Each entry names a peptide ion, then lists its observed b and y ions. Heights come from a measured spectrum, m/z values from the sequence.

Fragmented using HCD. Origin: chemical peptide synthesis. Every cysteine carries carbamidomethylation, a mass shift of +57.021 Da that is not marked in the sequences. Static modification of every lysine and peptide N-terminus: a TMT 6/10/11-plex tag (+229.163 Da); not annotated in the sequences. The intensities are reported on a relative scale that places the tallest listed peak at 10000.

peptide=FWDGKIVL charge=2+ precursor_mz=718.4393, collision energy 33
m/z 1059.640 relInt 1700 label y7
m/z 873.561 relInt 1000 label y6
m/z 758.534 relInt 6499 label y5
m/z 735.366 relInt 300 label b4
m/z 701.512 relInt 300 label y4
m/z 678.345 relInt 7998 label b3
m/z 652.892 relInt 10000 label b7^2
m/z 603.358 relInt 7402 label b6^2
m/z 563.318 relInt 1300 label b2
m/z 546.816 relInt 3201 label b5^2
m/z 377.239 relInt 4600 label b1
m/z 231.170 relInt 600 label y2

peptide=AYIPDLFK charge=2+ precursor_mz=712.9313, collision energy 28
m/z 1124.655 relInt 800 label y7
m/z 1049.587 relInt 300 label b7
m/z 961.592 relInt 1000 label y6
m/z 902.518 relInt 500 label b6
m/z 848.508 relInt 8799 label y5
m/z 789.434 relInt 3501 label b5
m/z 751.455 relInt 200 label y4
m/z 636.428 relInt 4600 label y3
m/z 577.355 relInt 10000 label b3
m/z 523.344 relInt 700 label y2
m/z 464.271 relInt 4500 label b2
m/z 376.276 relInt 1899 label y1
m/z 301.207 relInt 3201 label b1

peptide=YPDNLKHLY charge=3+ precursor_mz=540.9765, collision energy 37
m/z 832.440 relInt 400 label b5
m/z 789.482 relInt 400 label y4
m/z 719.356 relInt 2200 label b4
m/z 663.882 relInt 1200 label b7^2
m/z 614.848 relInt 300 label y8^2
m/z 605.313 relInt 2300 label b3
m/z 595.353 relInt 10000 label b6^2
m/z 508.808 relInt 100 label y6^2
m/z 432.224 relInt 600 label y3
m/z 395.245 relInt 200 label y4^2
m/z 393.234 relInt 2000 label b1
m/z 295.165 relInt 300 label y2
m/z 182.081 relInt 300 label y1

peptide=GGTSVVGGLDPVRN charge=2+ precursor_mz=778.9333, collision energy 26
m/z 1072.584 relInt 3301 label b10
m/z 926.505 relInt 100 label y9
m/z 827.437 relInt 200 label y8
m/z 770.416 relInt 7900 label y7
m/z 730.430 relInt 400 label b6
m/z 712.907 relInt 1200 label b13^2
m/z 631.361 relInt 300 label b5
m/z 532.293 relInt 100 label b4
m/z 485.283 relInt 10000 label y4
m/z 445.261 relInt 100 label b3
m/z 287.192 relInt 100 label b1

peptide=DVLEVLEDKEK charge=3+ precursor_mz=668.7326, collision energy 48
m/z 1318.798 relInt 100 label y7
m/z 1219.730 relInt 200 label y6
m/z 1142.614 relInt 500 label b8
m/z 1106.646 relInt 200 label y5
m/z 1027.587 relInt 200 label b7
m/z 977.603 relInt 200 label y4
m/z 898.545 relInt 600 label b6
m/z 862.576 relInt 400 label y3
m/z 785.461 relInt 1801 label b5
m/z 686.392 relInt 5298 label b4
m/z 659.903 relInt 200 label y7^2
m/z 610.369 relInt 300 label y6^2
m/z 557.350 relInt 3301 label b3
m/z 553.827 relInt 100 label y5^2
m/z 505.318 relInt 1500 label y2
m/z 489.305 relInt 300 label y4^2
m/z 444.266 relInt 4800 label b2
m/z 431.792 relInt 1600 label y3^2
m/z 376.276 relInt 3301 label y1
m/z 345.197 relInt 10000 label b1